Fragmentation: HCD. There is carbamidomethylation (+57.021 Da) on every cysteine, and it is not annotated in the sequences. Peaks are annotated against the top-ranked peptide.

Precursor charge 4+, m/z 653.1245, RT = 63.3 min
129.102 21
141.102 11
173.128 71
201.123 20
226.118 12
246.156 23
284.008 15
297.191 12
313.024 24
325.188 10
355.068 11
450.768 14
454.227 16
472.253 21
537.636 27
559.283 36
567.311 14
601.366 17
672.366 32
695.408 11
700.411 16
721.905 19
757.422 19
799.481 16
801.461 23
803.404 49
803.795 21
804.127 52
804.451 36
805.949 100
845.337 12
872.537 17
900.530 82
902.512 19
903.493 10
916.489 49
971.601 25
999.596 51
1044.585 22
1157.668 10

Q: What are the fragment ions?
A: 173.13 a2+; 201.12 b2+; 226.12 internal PAG; 246.16 y2+; 325.19 internal VPAG; 450.77 b8++; 454.23 internal PAGVE; 472.25 y4+; 537.64 y15+++; 559.28 y5+; 567.31 internal PAGVEL; 672.37 y6+; 721.91 y13++; 757.42 y14++; 801.46 b7+; 803.40 y7+; 803.80 y22+++; 804.13 y22+++ iso1; 805.95 y15++; 872.54 a8+; 900.53 b8+; 916.49 y8+; 971.60 a9+; 999.60 b9+; 1044.59 y9+; 1157.67 y10+

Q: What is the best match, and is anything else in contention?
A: SLSFRPIVVPAGVELKIMLSPEAR
Probability: 0.99
Could also be: none

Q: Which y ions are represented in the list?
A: y2, y4, y5, y6, y7, y8, y9, y10, y13, y14, y15 and y22.